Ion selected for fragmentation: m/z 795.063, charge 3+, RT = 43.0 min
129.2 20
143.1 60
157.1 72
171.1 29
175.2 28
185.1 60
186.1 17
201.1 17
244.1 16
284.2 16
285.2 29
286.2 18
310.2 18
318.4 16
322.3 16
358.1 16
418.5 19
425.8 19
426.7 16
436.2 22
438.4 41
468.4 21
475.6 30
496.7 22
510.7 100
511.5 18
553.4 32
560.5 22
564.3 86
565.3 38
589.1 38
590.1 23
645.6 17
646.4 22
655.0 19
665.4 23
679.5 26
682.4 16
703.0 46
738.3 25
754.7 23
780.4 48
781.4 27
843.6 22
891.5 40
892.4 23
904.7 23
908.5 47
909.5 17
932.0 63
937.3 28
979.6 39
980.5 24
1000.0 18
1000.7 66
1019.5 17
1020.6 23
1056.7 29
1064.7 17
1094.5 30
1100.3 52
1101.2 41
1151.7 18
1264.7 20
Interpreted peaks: 175.2 is y1, 322.3 is y2, 436.2 is y4, 564.3 is y6, 679.5 is y7, 780.4 is y8, 908.5 is y9, 979.6 is y10, 1094.5 is y11, 1264.7 is y13, 682.4 is y14^2, 1000.0 is y20^2, 1064.7 is y21^2, 1100.3 is y22^2, 185.1 is b2, 425.8 is b8^2, 475.6 is b9^2, 1020.6 is b10, 510.7 is b10^2, 560.5 is b11^2, 589.1 is b12^2, 645.6 is b13^2, 703.0 is b14^2, 738.3 is b15^2, 157.1 is a2 or y1-18, 565.3 is y6+i, 781.4 is y8+i, 909.5 is y9+i, 980.5 is y10+i
Putative peptide: AIAEHGDRVAVGLDAQTDGAGGFR
Estimated confidence: 0.99
Not ruled out: -
Modifications: none
Matched intensity: 53%
Taxon: Mycolicibacterium smegmatis
Stretches of unproven order: A1-I2, H5-R8, G19-A20

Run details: Biological source: Mycolicibacterium smegmatis. Experimental condition: material: whole cells; medium: Middlebrook 7H9; time: mid-exponential phase (OD600 0.8); genotype: wild type. Protein cleavage by trypsin. Spectra from Orbitrap Fusion. Low-resolution MS/MS; allow 0.5 m/z on fragment masses.